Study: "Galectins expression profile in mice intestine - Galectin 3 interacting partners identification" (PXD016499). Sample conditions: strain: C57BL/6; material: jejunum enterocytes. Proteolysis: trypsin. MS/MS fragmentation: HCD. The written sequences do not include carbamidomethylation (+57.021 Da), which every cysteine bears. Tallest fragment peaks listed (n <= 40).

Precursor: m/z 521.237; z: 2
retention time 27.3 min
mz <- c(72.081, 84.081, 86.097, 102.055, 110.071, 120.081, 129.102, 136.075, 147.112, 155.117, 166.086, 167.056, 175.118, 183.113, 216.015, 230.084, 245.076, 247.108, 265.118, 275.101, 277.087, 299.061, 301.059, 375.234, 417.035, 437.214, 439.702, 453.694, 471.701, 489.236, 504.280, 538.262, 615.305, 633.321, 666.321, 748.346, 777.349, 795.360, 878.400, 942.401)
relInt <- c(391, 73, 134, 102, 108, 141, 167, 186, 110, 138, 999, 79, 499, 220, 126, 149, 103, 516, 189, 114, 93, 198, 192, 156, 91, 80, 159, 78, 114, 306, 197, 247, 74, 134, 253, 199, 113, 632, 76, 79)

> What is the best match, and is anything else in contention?
VM(ox)EQTFDR
Confidence: 0.99

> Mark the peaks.
72.081 is imm(V), 102.055 is imm(E), 120.081 is imm(F), 175.118 is y1, 183.113 is b2-CH4SO, 247.108 is b2, 437.214 is y3, 439.702 is y7-CH4SO++, 471.701 is y7++, 489.236 is precursor-CH4SO++, 538.262 is y4, 666.321 is y5, 777.349 is y6-H2O, 795.360 is y6, 878.400 is y7-CH4SO, 942.401 is y7